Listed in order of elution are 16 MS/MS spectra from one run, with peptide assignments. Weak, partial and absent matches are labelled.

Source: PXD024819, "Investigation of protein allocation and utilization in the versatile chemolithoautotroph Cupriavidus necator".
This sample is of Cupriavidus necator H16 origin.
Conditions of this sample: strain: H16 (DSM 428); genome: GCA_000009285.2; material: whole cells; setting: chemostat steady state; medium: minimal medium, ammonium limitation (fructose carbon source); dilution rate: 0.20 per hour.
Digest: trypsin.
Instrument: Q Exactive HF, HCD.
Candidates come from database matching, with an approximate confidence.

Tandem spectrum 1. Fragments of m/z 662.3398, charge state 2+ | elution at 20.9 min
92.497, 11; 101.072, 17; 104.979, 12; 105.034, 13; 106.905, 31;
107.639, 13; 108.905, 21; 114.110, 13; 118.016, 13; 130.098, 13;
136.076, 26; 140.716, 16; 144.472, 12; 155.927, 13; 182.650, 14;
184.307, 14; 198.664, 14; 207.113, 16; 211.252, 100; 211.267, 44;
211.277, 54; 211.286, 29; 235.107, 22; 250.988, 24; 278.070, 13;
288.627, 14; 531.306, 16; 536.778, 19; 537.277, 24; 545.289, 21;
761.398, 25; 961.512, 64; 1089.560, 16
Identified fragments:
y(4)	531.306
y(6)	761.398
y(8)	961.512
y(9)	1089.560
y(9)++	545.289
b(2)	235.107
y(9)-NH3++	536.778
a(2)	207.113
imm Q	101.072
imm Y	136.076
y(9)-NH3++ iso1	537.277
ID: YAQSLTERPMK
Certainty: strong, 90%
Precursor mass error: -0.2 ppm
Explained intensity: 35%
Protein: 5-methyltetrahydropteroyltriglutamate--homocysteine methyltransferase (metE, Q0K0V6)
Protein positions: 540-550

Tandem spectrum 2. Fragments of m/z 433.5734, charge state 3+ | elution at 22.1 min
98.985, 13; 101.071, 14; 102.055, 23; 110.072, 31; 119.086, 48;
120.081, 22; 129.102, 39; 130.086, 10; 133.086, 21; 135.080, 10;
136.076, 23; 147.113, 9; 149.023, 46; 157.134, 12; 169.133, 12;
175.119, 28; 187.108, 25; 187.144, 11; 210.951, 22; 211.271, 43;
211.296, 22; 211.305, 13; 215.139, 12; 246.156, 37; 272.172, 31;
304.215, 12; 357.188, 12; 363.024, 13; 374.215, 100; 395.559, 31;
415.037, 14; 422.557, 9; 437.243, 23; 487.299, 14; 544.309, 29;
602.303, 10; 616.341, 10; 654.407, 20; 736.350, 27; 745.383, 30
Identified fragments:
y(1)	175.119
y(2)	246.156
y(3)	374.215
y(4)	487.299
y(5)	616.341
y(6)	745.383
y(7)++	437.243
y(9)++	544.309
y(10)+++	395.559
y(3)-NH3	357.188
imm Q	101.071
imm E	102.055
ID: NPTIKEEIQAR
Certainty: very strong, 99%
Precursor mass error: -0.5 ppm
Explained intensity: 38%
Protein: Tryptophan--tRNA ligase (trpS, Q0KEA6)
Protein positions: 115-125

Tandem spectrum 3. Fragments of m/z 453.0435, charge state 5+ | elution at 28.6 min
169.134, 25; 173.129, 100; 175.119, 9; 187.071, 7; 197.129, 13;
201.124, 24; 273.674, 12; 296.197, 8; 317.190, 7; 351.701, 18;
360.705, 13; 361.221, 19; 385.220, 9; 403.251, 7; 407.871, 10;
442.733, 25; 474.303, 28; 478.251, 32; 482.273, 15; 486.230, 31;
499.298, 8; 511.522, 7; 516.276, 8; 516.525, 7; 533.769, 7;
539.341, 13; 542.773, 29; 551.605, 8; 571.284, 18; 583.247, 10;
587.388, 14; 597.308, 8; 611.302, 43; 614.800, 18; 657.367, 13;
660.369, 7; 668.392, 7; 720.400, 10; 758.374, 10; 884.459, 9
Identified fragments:
y(4)	539.341
y(7)	884.459
y(7)++	442.733
y(8)++	478.251
y(9)++	542.773
y(10)++	571.284
y(11)++	614.800
y(14)++	758.374
y(15)+++	551.605
b(2)	201.124
y(9)-H2O++	533.769
a(2)	173.129
internal PV-CO	169.134
internal GE	187.071
internal PV	197.129
internal PVV	296.197
ID: SLPVVIHSSLSGEASEEHVRK
Certainty: very strong, 99%
Precursor mass error: -0.0 ppm
Explained intensity: 52%
Protein: Chemotaxis signal transduction protein CheV (cheV, Q0JZ02)
Protein positions: 277-297

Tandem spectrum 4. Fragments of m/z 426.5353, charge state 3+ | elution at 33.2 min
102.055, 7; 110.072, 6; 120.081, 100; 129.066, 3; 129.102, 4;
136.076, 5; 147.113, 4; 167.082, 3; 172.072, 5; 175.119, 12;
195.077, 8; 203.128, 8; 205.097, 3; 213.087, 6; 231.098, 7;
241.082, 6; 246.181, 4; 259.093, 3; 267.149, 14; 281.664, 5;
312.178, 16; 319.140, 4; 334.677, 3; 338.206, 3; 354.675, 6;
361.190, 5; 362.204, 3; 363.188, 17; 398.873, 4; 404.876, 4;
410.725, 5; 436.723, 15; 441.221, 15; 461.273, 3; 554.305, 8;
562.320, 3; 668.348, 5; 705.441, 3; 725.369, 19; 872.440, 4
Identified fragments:
y(1)	175.119
y(2)	312.178
y(3)	441.221
y(4)	554.305
y(5)	668.348
y(5)++	334.677
y(6)	725.369
y(6)++	363.188
y(7)	872.440
y(7)++	436.723
b(2)	259.093
y(6)-NH3++	354.675
b(2)-H2O	241.082
a(1)	102.055
a(2)	231.098
internal GN	172.072
internal FG	205.097
internal FGN	319.140
imm H	110.072
imm F	120.081
ID: EEFFGNIEHR
Certainty: very strong, 99%
Precursor mass error: +0.3 ppm
Explained intensity: 72%
Protein: ABC-type transporter, ATPase component: PAAT family (H16_A0475, Q0KEE6)
Protein positions: 221-230

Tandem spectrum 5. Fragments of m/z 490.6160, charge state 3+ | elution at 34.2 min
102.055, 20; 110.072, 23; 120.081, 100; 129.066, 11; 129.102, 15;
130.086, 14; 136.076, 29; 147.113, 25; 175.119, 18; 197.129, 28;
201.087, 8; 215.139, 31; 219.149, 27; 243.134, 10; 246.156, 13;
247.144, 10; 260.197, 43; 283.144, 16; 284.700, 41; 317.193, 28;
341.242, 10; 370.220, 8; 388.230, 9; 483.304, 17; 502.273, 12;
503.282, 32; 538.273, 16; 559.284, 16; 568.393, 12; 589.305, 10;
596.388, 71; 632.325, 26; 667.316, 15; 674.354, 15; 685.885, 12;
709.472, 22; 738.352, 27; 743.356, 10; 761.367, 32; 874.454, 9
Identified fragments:
y(1)	147.113
y(2)	260.197
y(5)	503.282
y(6)	632.325
y(7)	761.367
y(8)	874.454
y(12)++	685.885
b(3)	370.220
b(4)	483.304
b(5)	596.388
b(6)	709.472
y(1)-H2O	129.102
y(1)-NH3	130.086
y(7)-H2O	743.356
a(5)	568.393
imm E	102.055
ID: VNRLLIEEGADIK
Certainty: very strong, 99%
Precursor mass error: +0.8 ppm
Explained intensity: 41%
Protein: Succinate--CoA ligase [ADP-forming] subunit beta (sucC, Q0KE75)
Protein positions: 93-105

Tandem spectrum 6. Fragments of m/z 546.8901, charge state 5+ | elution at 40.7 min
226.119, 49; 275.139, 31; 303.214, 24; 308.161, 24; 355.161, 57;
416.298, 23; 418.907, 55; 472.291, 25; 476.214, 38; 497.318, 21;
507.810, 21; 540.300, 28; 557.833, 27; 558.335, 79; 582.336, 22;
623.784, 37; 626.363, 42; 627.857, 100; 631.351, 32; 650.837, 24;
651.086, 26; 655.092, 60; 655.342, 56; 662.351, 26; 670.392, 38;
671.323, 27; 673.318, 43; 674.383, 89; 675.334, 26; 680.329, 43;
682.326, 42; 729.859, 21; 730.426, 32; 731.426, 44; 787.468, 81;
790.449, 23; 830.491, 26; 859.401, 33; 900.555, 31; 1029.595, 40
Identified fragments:
y(2)	303.214
y(3)	416.298
y(5)	674.383
y(6)	787.468
y(7)	900.555
y(8)	1029.595
y(10)++	627.857
y(10)+++	418.907
b(3)-NH3	308.161
b(13)-H2O++	680.329
b(14)-H2O++	729.859
internal PQE	355.161
ID: IPNTHLVM(+15.99)HGSSSVPQELLEEIRK
Certainty: strong, 90%
Precursor mass error: -1.1 ppm
Explained intensity: 38%
Protein: Fructose-1,6-bisphosphate aldolase (fba, Q0KE54)
Protein positions: 224-247

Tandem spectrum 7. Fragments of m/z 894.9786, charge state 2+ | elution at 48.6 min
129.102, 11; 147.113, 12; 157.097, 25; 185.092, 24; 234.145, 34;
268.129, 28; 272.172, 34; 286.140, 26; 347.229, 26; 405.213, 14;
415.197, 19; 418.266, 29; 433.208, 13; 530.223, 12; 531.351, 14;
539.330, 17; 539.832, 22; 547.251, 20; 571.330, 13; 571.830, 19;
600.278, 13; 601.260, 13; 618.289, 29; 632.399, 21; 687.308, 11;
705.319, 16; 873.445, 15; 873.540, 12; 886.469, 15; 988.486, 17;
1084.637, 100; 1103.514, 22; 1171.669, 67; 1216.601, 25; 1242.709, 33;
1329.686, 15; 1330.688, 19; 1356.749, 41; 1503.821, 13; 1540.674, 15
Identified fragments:
y(1)	147.113
y(2)	234.145
y(3)	347.229
y(4)	418.266
y(5)	531.351
y(6)	632.399
y(8)	873.540
y(10)	1084.637
y(11)	1171.669
y(12)	1242.709
y(13)	1356.749
y(14)	1503.821
b(2)	185.092
b(3)	286.140
b(4)	433.208
b(5)	547.251
b(6)	618.289
b(7)	705.319
y(1)-H2O	129.102
b(3)-H2O	268.129
b(4)-H2O	415.197
b(5)-NH3	530.223
b(6)-H2O	600.278
b(6)-NH3	601.260
b(7)-H2O	687.308
a(2)	157.097
a(4)	405.213
precursor-NH3++	886.469
ID: SPTFNASPNQLTLALSK
Certainty: very strong, 99%
Precursor mass error: +0.5 ppm
Explained intensity: 75%
Protein: ATP phosphoribosyltransferase (hisG, Q0K686)
Protein positions: 2-18

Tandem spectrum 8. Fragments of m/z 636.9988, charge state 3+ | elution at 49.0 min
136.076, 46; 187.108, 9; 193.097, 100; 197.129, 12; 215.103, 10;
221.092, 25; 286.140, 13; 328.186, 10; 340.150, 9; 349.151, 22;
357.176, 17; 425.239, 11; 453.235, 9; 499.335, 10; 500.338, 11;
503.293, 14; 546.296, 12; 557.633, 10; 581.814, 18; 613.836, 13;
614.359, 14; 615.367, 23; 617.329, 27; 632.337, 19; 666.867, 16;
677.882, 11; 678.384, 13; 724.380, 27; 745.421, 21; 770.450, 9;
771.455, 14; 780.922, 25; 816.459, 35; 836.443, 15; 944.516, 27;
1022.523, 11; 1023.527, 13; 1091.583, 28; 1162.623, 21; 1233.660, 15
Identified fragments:
y(4)	503.293
y(5)	632.337
y(6)	745.421
y(7)	816.459
y(8)	944.516
y(9)	1091.583
y(9)++	546.296
y(10)	1162.623
y(10)++	581.814
y(11)	1233.660
y(11)++	617.329
y(12)++	666.867
y(13)++	724.380
y(14)++	780.922
b(2)	221.092
b(3)	349.151
y(15)-NH3++	836.443
a(2)	193.097
internal DV-CO	187.108
internal DV	215.103
internal DVA	286.140
internal LDV	328.186
internal QLD	357.176
imm Y	136.076
ID: GYQLDVAAFQALEAERK
Certainty: very strong, 99%
Precursor mass error: +0.2 ppm
Explained intensity: 75%
Protein: Serine--tRNA ligase (serS, Q0KDK9)
Protein positions: 22-38

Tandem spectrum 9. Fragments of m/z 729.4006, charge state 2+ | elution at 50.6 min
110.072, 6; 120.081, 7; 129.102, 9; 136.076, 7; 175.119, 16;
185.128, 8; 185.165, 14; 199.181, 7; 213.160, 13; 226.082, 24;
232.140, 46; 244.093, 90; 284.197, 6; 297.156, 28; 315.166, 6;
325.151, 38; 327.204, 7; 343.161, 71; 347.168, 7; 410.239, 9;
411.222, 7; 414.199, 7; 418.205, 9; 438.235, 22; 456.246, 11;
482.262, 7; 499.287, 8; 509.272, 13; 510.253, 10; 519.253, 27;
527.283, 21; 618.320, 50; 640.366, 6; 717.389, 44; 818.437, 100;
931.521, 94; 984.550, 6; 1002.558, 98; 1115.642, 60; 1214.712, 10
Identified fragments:
y(1)	175.119
y(2)	232.140
y(3)	347.168
y(4)	418.205
y(5)	519.253
y(6)	618.320
y(7)	717.389
y(8)	818.437
y(9)	931.521
y(10)	1002.558
y(11)	1115.642
y(12)	1214.712
b(2)	244.093
b(3)	343.161
b(4)	456.246
b(5)	527.283
b(6)	640.366
y(10)-H2O	984.550
b(2)-H2O	226.082
b(3)-H2O	325.151
b(4)-H2O	438.235
b(5)-H2O	509.272
b(5)-NH3	510.253
a(3)	315.166
a(5)	499.287
internal LA	185.128
internal VL-CO	185.165
internal VL	213.160
internal VLA	284.197
internal NVL	327.204
ID: ENVLALTVVTADGR
Certainty: very strong, 99%
Precursor mass error: -1.3 ppm
Explained intensity: 91%
Protein: D-lactate dehydrogenase (cytochrome) (dld, Q0K755)
Protein positions: 172-185

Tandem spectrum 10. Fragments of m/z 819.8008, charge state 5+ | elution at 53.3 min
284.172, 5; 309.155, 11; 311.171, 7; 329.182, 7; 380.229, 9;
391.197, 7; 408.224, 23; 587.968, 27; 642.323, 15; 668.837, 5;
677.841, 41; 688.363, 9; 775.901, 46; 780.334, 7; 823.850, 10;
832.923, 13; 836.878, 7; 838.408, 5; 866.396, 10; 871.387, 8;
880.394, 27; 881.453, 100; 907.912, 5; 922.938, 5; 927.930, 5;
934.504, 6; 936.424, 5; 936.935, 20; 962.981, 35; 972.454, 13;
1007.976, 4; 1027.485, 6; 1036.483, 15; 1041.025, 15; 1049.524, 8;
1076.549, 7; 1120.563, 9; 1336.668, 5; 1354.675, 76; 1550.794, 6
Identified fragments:
y(2)	284.172
y(6)	688.363
y(8)	934.504
y(9)	1049.524
y(10)	1120.563
y(12)	1354.675
y(12)++	677.841
y(14)	1550.794
y(14)++	775.901
y(15)++	832.923
y(16)++	881.453
y(16)+++	587.968
y(17)++	962.981
y(17)+++	642.323
y(19)++	1041.025
y(20)++	1076.549
b(4)	329.182
b(15)++	823.850
b(16)++	880.394
b(17)++	936.935
b(18)++	972.454
b(19)++	1007.976
b(20)++	1036.483
y(12)-H2O++	668.837
b(4)-H2O	311.171
b(16)-H2O++	871.387
b(17)-H2O++	927.930
b(20)-H2O++	1027.485
internal PNP	309.155
internal AGVY	391.197
internal PNPV	408.224
ID: SIGAYFM(+15.99)VDM(+15.99)AHYAGLIAAGVYPNPVPHADFVTTTTHK
Certainty: strong, 90%
Precursor mass error: -0.7 ppm
Explained intensity: 91%
Protein: Serine hydroxymethyltransferase (glyA, Q0K7W0)
Protein positions: 193-230

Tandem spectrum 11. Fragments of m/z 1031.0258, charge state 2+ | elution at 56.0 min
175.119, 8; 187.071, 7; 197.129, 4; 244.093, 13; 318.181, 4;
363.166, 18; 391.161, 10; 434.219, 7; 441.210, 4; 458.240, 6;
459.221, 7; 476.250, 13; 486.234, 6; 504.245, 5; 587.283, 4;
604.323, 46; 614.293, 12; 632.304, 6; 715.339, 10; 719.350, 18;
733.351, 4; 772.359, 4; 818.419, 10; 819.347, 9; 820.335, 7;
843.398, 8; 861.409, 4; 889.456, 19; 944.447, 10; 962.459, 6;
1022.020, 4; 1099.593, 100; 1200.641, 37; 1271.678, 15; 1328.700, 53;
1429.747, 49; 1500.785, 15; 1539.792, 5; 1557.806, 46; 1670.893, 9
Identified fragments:
y(1)	175.119
y(3)	434.219
y(5)	604.323
y(6)	719.350
y(7)	818.419
y(8)	889.456
y(10)	1099.593
y(11)	1200.641
y(12)	1271.678
y(13)	1328.700
y(14)	1429.747
y(15)	1500.785
y(16)	1557.806
y(17)	1670.893
b(2)	187.071
b(3)	244.093
b(4)	391.161
b(5)	504.245
b(7)	632.304
b(8)	733.351
b(10)	861.409
b(11)	962.459
y(16)-H2O	1539.792
b(5)-H2O	486.234
b(7)-H2O	614.293
b(8)-H2O	715.339
b(9)-H2O	772.359
b(10)-H2O	843.398
b(11)-H2O	944.447
a(4)	363.166
a(5)	476.250
precursor-H2O++	1022.020
internal GFL	318.181
ID: GEGFLGATGATPIAVDGLC(+57.02)VR
Certainty: very strong, 99%
Precursor mass error: +0.5 ppm
Explained intensity: 93%
Protein: Aspartate-semialdehyde dehydrogenase (asd, Q0K8H1)
Protein positions: 256-276

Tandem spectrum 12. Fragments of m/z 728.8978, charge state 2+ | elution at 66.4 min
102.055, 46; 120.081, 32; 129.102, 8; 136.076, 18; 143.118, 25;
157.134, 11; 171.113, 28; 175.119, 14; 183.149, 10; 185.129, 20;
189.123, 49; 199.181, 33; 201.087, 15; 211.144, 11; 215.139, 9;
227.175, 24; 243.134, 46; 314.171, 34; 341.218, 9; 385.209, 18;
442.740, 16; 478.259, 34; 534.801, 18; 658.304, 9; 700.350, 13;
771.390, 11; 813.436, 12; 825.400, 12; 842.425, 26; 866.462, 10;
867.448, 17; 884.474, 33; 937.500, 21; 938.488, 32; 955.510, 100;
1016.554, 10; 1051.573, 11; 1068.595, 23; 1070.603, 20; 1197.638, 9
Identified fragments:
y(2)	189.123
b(2)	227.175
b(3)	341.218
b(6)	700.350
b(7)	813.436
b(8)	884.474
b(9)	955.510
b(10)	1068.595
b(11)	1197.638
y(2)-H2O	171.113
b(8)-H2O	866.462
b(8)-NH3	867.448
b(9)-H2O	937.500
b(9)-NH3	938.488
b(10)-NH3	1051.573
a(2)	199.181
internal LA-CO	157.134
internal LA	185.129
internal EA	201.087
internal EL-CO	215.139
internal EL	243.134
internal ELA	314.171
internal ELAA	385.209
imm E	102.055
ID: LLNTEELAALEAVA
Certainty: very strong, 99%
Precursor mass error: -0.7 ppm
Explained intensity: 69%
Protein: Chemotaxis protein CheW (cheW3, Q0K4P2)
Protein positions: 145-158

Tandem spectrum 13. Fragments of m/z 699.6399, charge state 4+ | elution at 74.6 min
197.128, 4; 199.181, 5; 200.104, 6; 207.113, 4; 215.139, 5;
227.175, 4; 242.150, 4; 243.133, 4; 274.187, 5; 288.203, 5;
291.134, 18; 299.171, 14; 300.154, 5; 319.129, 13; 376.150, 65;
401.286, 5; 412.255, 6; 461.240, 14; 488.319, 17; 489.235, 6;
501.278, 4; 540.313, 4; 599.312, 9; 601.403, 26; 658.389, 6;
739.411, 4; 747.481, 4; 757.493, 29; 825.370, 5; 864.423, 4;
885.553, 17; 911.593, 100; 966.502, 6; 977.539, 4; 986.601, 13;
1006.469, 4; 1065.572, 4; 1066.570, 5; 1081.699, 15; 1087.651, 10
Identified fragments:
y(2)	288.203
y(3)	401.286
y(4)	488.319
y(5)	601.403
y(7)	757.493
y(8)	885.553
y(9)	986.601
y(10)	1087.651
b(3)	299.171
b(4)	412.255
b(5)	540.313
b(7)	739.411
b(10)-H2O	966.502
b(11)-H2O	1065.572
b(11)-H2O iso1	1066.570
ID: ANILQQAGTSVLAQANQTTQGVLSLLR
Certainty: strong, 90%
Precursor mass error: +0.1 ppm
Explained intensity: 35%
Protein: Flagellin (fliC, Q0JYN2)
Protein positions: 409-435

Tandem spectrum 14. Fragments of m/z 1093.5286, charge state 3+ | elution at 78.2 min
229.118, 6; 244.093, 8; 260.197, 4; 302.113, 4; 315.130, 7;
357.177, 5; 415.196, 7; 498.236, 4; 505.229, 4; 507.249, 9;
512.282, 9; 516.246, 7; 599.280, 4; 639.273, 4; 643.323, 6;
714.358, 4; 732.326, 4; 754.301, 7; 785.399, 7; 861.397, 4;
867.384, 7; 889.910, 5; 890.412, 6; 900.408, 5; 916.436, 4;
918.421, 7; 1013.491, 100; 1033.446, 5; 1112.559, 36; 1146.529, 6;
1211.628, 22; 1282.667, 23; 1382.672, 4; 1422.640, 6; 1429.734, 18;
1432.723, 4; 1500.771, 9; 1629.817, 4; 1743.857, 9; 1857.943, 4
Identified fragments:
y(2)	260.197
y(4)	512.282
y(5)	643.323
y(6)	714.358
y(7)	785.399
y(8)	916.436
y(9)	1013.491
y(9)++	507.249
y(10)	1112.559
y(11)	1211.628
y(12)	1282.667
y(13)	1429.734
y(14)	1500.771
y(15)	1629.817
y(16)	1743.857
b(2)	229.118
b(3)	415.196
b(4)	516.246
b(6)	732.326
b(8)	918.421
b(9)	1033.446
b(10)	1146.529
b(12)	1422.640
b(4)-H2O	498.236
b(5)-H2O	599.280
b(8)-H2O	900.408
internal NE	244.093
internal DW	302.113
internal NEA	315.130
internal EIN	357.177
internal DLFE	505.229
internal PMAAMH	639.273
ID: LDWTTDSVDLFEINEAFAVVPMAAMHDLK
Certainty: very strong, 99%
Precursor mass error: -1.1 ppm
Explained intensity: 90%
Protein: Acetyl-CoA C-acyltransferase (H16_A0170, Q0KF99)
Protein positions: 303-331

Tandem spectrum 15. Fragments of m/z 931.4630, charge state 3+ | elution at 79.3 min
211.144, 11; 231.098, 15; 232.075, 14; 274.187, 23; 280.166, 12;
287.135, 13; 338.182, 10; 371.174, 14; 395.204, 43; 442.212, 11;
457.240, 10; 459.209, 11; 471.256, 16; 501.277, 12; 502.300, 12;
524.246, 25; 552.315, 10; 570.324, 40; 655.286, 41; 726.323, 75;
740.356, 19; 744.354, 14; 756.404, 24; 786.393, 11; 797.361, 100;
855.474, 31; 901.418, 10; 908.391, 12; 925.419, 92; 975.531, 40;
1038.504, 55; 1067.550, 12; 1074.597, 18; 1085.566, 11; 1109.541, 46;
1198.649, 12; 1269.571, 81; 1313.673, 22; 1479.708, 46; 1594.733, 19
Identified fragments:
y(2)	338.182
y(3)	395.204
y(4)	524.246
y(5)	655.286
y(6)	726.323
y(7)	797.361
y(8)	925.419
y(9)	1038.504
y(10)	1109.541
y(11)	1269.571
y(13)	1479.708
y(13)++	740.356
y(14)	1594.733
b(5)	471.256
b(6)	570.324
b(7)	756.404
b(8)	855.474
b(10)	1085.566
b(11)	1198.649
b(12)	1313.673
y(8)-NH3	908.391
b(6)-H2O	552.315
b(10)-H2O	1067.550
internal PI	211.144
internal TE	231.098
internal C(+57.02)A	232.075
internal SAQ	287.135
internal PIC(+57.02)	371.174
internal PIC(+57.02)A	442.212
internal TEID	459.209
ID: ALSAQVWVTEIDPIC(+57.02)ALQAAMEGYR
Certainty: very strong, 99%
Precursor mass error: -0.1 ppm
Explained intensity: 85%
Protein: Adenosylhomocysteinase (ahcY, Q0KF25)
Protein positions: 274-298

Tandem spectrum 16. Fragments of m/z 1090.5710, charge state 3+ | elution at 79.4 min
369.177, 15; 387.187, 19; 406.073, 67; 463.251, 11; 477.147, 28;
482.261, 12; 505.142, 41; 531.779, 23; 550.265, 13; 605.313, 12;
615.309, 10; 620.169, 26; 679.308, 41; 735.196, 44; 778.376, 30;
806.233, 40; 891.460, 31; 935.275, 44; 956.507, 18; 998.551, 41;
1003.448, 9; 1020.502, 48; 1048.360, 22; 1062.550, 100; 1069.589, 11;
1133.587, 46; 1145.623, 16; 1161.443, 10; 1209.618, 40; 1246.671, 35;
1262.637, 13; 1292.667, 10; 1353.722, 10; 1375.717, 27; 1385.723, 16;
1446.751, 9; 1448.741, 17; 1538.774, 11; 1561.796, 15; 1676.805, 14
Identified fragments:
y(5)	463.251
y(10)	1062.550
y(10)++	531.779
y(11)	1209.618
y(11)++	605.313
y(14)	1538.774
y(23)++	1292.667
y(25)++	1385.723
b(4)	387.187
y(10)-CH4SO	998.551
y(11)-CH4SO	1145.623
y(25)-CH4SO++	1353.722
b(4)-H2O	369.177
b(5)-H2O	482.261
ID: GLDTISVTGNILRDYLTDLFPIM(+15.99)ELGTSAK
Certainty: weak, 60%